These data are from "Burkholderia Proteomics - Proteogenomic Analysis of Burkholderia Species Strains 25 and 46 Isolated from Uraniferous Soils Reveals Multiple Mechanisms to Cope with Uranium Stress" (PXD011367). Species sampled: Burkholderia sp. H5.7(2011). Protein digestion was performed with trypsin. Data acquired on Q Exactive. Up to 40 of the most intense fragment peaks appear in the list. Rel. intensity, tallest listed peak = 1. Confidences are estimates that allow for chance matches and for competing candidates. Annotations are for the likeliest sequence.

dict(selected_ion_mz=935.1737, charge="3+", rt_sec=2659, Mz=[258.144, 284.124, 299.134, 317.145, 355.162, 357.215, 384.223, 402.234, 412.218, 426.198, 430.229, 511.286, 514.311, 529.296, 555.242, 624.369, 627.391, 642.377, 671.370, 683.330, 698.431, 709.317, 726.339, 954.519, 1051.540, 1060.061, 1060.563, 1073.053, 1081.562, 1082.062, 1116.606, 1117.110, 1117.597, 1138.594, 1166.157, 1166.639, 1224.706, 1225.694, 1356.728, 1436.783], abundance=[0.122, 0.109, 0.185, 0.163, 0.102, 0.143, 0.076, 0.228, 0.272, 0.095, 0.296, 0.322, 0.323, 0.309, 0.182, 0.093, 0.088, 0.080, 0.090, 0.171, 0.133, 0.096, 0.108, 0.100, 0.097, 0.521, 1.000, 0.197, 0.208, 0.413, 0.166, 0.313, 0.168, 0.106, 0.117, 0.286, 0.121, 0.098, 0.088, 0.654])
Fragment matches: y5 (514.31); y6 (627.39); y7 (698.43); y12 (1224.71); y14 (1436.78); y21^2+ (1081.56); b4 (317.15); b5 (430.23); b6 (529.30); b7 (642.38); y21-17^2+ (1073.05); b4-18 (299.13); b5-18 (412.22); b6-18 (511.29); b7-18 (624.37); a5 (402.23); SGI internal (258.14); PDA internal (284.12); PDAA internal (355.16); SGIV internal (357.22); PDAAA internal (426.20); PDAAAE internal (555.24); y21^2+ M+1 (1082.06)
Likeliest peptide: TASGIVIPDAAAEK[+43.0058]PDQGEVLAIGPGKR (prob. 0.35)
Neutral mass: 2802.499 Da